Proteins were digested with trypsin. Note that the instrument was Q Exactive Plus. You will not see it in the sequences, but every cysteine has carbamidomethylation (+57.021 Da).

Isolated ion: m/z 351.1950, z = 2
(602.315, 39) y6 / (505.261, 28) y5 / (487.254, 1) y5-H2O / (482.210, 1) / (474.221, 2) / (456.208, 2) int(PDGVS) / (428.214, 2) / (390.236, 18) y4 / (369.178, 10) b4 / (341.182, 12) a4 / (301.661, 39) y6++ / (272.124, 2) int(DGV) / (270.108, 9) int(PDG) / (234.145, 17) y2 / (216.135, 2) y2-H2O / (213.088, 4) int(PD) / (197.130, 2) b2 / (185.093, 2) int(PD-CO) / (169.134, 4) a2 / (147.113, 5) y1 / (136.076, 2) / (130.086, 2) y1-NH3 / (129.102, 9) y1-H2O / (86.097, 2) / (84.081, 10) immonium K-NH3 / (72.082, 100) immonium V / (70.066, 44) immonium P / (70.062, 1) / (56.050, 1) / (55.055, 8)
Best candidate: VPDGVSK, near certain
Modified residues: none
Error: -0.2 ppm
Cleavages seen: 6 of 6